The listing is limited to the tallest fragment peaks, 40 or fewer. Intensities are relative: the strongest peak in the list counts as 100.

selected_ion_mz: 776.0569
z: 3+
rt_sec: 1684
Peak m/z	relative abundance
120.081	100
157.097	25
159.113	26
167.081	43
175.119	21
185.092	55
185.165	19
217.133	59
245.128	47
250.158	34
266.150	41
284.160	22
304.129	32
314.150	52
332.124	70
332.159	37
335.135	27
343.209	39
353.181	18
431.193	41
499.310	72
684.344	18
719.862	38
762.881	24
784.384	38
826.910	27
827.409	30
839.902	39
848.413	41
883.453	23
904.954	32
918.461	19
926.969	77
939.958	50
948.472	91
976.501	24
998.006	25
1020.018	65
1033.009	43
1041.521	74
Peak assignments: imm(F) at 120.081, int PS-CO at 157.097, int PS-H2O at 167.081, y1 at 175.119, int PS at 185.092, a2 at 217.133, b2 at 245.128, y4²⁺ at 250.158, int PSV-H2O at 266.150, int PSV at 284.160, b3-H2O at 314.150, b3 at 332.159, y3 at 343.209, y4 at 499.310, y11²⁺ at 684.344, y12²⁺ at 719.862, y13²⁺ at 784.384, y14-NH3²⁺ at 839.902, y14²⁺ at 848.413, y15²⁺ at 904.954, y16-NH3²⁺ at 939.958, y16²⁺ at 948.472, y17²⁺ at 998.006, y18-NH3²⁺ at 1033.009, y18²⁺ at 1041.521
First choice: FPSVSLQEASSFFQ[Deamidated]RDRPAR
Match confidence: 90%
Chemical formula: C103H156N30O32; Matched intensity: 69%; Protein match: Proline-rich protein 4 (PRR4, Q16378); Observed mass: 2325.149 Da; Residues whose order the peaks leave open: F1-P2, S10-D16, P18-A19

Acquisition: Species of origin: Homo sapiens. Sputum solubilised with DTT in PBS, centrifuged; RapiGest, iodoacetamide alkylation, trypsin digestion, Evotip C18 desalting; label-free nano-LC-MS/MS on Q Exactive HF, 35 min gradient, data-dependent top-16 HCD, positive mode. The sample: material: sputum. Proteolysis: trypsin. Recorded on Q Exactive HF.